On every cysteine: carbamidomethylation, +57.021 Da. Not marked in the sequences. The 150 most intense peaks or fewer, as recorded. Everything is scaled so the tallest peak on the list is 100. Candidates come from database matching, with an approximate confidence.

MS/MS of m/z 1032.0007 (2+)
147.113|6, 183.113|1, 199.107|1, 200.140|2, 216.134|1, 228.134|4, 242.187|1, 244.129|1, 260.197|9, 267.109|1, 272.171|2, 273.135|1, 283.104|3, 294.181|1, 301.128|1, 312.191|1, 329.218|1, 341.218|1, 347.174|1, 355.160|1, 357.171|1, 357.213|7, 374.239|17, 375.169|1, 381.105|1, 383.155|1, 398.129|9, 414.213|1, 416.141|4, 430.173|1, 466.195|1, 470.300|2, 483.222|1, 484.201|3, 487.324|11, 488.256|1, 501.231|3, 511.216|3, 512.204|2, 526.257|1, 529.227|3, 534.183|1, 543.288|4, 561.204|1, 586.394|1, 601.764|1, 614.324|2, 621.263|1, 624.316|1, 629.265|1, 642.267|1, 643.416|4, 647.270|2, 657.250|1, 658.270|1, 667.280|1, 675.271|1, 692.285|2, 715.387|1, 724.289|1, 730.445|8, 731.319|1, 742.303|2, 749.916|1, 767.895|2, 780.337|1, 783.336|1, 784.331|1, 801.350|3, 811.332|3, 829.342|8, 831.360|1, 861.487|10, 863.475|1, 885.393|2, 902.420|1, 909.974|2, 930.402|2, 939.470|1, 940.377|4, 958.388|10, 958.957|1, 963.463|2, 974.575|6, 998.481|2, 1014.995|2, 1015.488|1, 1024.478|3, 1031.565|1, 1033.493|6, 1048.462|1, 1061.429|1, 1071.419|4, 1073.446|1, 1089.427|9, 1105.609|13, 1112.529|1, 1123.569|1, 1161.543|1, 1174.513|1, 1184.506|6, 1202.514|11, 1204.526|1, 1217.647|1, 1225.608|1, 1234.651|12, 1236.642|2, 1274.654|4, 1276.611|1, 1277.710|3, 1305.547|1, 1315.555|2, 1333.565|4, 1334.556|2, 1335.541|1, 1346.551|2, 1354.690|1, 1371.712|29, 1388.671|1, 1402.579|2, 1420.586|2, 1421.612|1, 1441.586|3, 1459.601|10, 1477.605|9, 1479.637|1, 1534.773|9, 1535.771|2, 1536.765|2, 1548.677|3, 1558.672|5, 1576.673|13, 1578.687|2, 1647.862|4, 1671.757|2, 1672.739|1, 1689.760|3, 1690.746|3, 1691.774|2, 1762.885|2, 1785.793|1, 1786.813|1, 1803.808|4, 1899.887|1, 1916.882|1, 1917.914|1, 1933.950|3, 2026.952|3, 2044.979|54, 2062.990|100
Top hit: EGNDLYHEMIMSGVINLK, firm
Theoretical neutral mass: 2061.9863 Da; Mass error: +0.2 ppm; Share of listed intensity explained: 74%; Bond coverage: 16 of 17; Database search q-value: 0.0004; From protein: ATP synthase subunit beta (NEMVEDRAFT_v1g230667, A7SPP0); Residues: 130-147; Organism: Nematostella vectensis; Neutral mass: 2061.987 Da; Order not shown by the fragments: G2-N3
Annotation: 147.113 (y(1)), 200.140 (internal-IN-CO), 228.134 (internal-IN), 242.187 (y(2)-H2O), 244.129 (internal-SGV), 260.197 (y(2)), 267.109 (internal-HE), 273.135 (internal-YH-CO), 283.104 (b(3)-H2O), 301.128 (internal-YH), 341.218 (internal-INL), 357.213 (y(3)-NH3), 374.239 (y(3)), 375.169 (internal-MSGV), 398.129 (b(4)-H2O), 414.213 (internal-LYH), 416.141 (b(4)), 430.173 (internal-YHE), 470.300 (y(4)-NH3), 487.324 (y(4)), 501.231 (a(5)), 511.216 (b(5)-H2O), 512.204 (b(5)-NH3), 529.227 (b(5)), 586.394 (y(5)), 601.764 (b(10)^2), 643.416 (y(6)), 658.270 (b(11)-H2O^2), 667.280 (b(11)^2), 692.285 (b(6)), 730.445 (y(7)), 767.895 (y(13)^2), 801.350 (a(7)), 811.332 (b(7)-H2O), 829.342 (b(7)), 861.487 (y(8)), 940.377 (b(8)-H2O), 958.388 (b(8)), 974.575 (y(9)), 1061.429 (a(9)), 1071.419 (b(9)-H2O), 1089.427 (b(9)), 1105.609 (y(10)), 1174.513 (a(10)), 1184.506 (b(10)-H2O), 1202.514 (b(10)), 1234.651 (y(11)), 1315.555 (b(11)-H2O), 1333.565 (b(11)), 1334.556 (b(11)+i), 1354.690 (y(12)-NH3), 1371.712 (y(12)), 1402.579 (b(12)-H2O), 1420.586 (b(12)), 1459.601 (b(13)-H2O), 1477.605 (b(13)), 1534.773 (y(13)), 1535.771 (y(13)+i), 1536.765 (y(13)+2i), 1548.677 (a(14)), 1558.672 (b(14)-H2O), 1576.673 (b(14)), 1647.862 (y(14)), 1671.757 (b(15)-H2O), 1672.739 (b(15)-NH3), 1689.760 (b(15)), 1762.885 (y(15)), 1785.793 (b(16)-H2O), 1803.808 (b(16)), 1916.882 (b(17)), 1933.950 (y(17)), 2062.990 (prec)

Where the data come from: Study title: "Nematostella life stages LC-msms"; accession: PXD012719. The sample was sourced from Nematostella vectensis. Cleavage enzyme: trypsin. Instrument used: Q Exactive. Note that fragments of known charge are reported as if singly charged.